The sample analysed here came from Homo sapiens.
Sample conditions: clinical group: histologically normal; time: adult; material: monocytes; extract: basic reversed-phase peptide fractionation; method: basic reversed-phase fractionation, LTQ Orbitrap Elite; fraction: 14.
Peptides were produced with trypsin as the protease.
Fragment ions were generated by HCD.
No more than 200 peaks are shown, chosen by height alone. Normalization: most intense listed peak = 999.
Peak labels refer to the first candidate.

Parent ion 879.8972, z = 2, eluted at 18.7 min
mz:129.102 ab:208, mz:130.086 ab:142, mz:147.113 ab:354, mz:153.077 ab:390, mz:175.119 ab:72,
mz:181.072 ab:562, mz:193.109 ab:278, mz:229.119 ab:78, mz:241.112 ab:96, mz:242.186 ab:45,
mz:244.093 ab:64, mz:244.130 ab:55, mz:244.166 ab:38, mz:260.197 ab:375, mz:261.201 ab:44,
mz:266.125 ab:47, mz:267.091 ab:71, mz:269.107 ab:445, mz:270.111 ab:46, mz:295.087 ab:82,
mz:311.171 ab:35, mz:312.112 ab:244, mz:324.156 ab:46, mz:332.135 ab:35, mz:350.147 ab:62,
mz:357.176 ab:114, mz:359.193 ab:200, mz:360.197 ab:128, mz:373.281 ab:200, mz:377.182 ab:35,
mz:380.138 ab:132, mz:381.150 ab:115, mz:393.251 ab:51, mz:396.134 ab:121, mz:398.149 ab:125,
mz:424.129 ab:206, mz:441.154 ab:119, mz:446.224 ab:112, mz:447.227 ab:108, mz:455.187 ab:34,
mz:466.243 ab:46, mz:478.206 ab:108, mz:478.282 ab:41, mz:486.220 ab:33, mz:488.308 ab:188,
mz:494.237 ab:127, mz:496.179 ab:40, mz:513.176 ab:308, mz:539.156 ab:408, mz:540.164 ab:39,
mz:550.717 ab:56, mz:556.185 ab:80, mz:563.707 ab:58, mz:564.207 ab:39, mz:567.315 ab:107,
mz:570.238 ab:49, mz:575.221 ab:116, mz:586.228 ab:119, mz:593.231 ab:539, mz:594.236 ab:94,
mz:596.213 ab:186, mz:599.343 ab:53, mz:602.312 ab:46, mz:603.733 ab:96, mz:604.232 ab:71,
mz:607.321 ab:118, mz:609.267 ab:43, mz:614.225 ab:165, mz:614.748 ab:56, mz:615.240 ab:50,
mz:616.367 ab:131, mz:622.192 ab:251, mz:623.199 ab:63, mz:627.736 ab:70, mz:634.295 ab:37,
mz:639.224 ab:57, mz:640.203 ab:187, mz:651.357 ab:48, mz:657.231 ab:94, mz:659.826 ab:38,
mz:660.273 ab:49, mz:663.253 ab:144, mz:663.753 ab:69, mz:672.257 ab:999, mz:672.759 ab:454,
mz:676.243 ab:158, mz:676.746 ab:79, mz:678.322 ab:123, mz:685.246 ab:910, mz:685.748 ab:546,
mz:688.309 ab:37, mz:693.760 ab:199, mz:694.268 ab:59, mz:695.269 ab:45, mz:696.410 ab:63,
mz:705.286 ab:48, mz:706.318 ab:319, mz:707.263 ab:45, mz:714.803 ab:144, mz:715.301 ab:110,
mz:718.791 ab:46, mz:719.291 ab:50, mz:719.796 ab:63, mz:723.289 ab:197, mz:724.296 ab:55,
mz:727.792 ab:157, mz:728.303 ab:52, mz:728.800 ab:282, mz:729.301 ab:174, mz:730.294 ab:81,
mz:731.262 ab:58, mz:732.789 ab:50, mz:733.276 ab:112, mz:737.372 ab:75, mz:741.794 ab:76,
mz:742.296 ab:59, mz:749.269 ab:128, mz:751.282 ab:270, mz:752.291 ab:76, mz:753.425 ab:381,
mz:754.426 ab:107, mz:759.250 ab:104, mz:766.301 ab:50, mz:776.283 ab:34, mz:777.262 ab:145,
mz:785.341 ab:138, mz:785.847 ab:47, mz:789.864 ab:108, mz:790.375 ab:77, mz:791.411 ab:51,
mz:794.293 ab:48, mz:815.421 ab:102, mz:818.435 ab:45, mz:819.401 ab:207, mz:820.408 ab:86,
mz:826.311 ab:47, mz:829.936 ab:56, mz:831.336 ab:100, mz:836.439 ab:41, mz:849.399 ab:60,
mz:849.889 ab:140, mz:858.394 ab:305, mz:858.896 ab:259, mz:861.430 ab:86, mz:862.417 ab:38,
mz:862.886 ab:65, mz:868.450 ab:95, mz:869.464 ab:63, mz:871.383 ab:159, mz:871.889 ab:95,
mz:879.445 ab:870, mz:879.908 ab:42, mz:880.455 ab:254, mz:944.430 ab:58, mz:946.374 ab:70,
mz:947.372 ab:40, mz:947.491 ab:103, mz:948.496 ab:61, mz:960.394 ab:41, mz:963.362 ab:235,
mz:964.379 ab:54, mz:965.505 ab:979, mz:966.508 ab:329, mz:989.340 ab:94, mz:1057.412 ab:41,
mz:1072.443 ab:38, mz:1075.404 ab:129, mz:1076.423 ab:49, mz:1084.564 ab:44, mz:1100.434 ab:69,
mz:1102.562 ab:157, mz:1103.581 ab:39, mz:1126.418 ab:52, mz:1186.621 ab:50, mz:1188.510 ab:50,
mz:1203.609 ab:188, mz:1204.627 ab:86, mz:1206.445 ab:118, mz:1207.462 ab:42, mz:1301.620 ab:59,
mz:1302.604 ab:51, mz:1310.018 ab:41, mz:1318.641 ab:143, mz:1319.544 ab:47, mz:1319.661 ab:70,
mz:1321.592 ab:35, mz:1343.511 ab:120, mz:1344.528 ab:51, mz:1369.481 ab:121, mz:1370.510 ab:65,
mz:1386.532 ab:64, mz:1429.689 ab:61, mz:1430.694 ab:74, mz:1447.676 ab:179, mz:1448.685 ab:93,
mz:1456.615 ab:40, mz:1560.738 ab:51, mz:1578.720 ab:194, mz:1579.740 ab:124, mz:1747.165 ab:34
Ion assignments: 147.113 -> y1, 260.197 -> y2, 373.281 -> y3, 488.308 -> y4, 616.367 -> y5, 753.425 -> y6, 868.450 -> y7, 965.505 -> y8, 1102.562 -> y9, 1203.609 -> y10, 602.312 -> y10^2, 1318.641 -> y11, 659.826 -> y11^2, 1447.676 -> y12, 1578.720 -> y13, 789.864 -> y13^2, 181.072 -> b1, 312.112 -> b2, 441.154 -> b3, 556.185 -> b4, 657.231 -> b5, 794.293 -> b6, 693.760 -> b11^2, 129.102 -> y1-H2O, 130.086 -> y1-NH3, 242.186 -> y2-H2O, 599.343 -> y5-NH3, 947.491 -> y8-H2O, 1301.620 -> y11-NH3, 639.224 -> b5-H2O, 776.283 -> b6-H2O, 627.736 -> b10-NH3^2, 1369.481 -> b11-NH3, 685.246 -> b11-NH3^2, 741.794 -> b12-NH3^2, 153.077 -> a1, 871.383 -> parent-NH3^2, 350.147 -> int HPD, 357.176 -> int QDI, 381.150 -> int DHQ, 478.206 -> int PDHQ, 494.237 -> int HQDI, 496.179 -> int DHQD, 593.231 -> int PDHQD, 706.318 -> int PDHQDI, 261.201 -> y2 M+1, 594.236 -> int PDHQD M+1, 685.748 -> b11-NH3^2 M+1, 694.268 -> b11^2 M+1, 742.296 -> b12-NH3^2 M+1, 754.426 -> y6 M+1, 871.889 -> parent-NH3^2 M+1, 948.496 -> y8-H2O M+1, 966.508 -> y8 M+1, 1448.685 -> y12 M+1
Possible peptides:
* [+43.0058]-HMEDTHPDHQDILK (confident, 99%)
Mods: carbamylation on the N-terminus; Chemical formula: C73H111N23O26S; Bonds covered: 13 of 13; Protein match: Rho guanine nucleotide exchange factor 6 (ARHGEF6, Q15052); Species: Homo sapiens; Order not shown by the fragments: none